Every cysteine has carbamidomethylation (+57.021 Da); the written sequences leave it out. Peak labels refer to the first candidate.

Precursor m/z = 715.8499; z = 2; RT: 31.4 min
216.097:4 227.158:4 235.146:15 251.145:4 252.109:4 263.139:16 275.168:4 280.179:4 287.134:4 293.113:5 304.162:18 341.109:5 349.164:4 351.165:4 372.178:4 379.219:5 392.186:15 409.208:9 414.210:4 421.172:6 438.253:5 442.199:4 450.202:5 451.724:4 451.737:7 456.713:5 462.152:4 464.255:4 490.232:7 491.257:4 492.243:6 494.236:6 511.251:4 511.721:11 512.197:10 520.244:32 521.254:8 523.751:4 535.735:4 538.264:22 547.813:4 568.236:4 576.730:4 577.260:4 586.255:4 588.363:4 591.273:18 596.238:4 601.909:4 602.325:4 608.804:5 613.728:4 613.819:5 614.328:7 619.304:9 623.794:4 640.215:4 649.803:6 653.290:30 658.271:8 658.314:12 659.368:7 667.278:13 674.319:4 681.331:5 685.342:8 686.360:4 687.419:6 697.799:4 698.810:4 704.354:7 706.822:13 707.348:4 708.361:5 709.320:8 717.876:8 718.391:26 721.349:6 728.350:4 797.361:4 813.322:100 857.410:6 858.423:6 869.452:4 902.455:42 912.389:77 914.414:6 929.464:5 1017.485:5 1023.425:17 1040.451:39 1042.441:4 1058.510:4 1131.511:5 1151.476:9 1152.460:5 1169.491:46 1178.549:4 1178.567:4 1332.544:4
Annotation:
y2 304.162
y4 490.232
y5 591.273
y6 704.354
y8 902.455
y8^2 451.737
y9 1017.485
y10 1131.511
y2-17 287.134
y6-18 686.360
b5-17 512.197
b7-18 709.320
Hits:
#1 LGENDPTLTADER [90%]
Modified residues: none
Mass error: +11.7 ppm
Matched intensity: 14%
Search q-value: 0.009

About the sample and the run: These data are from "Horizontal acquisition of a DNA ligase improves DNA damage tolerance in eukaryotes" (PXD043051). Organism: Adineta vaga. Recorded for this sample: material: whole animal soluble protein extract. Protease for the digest: trypsin. The experiment used timsTOF Pro as its mass spectrometer.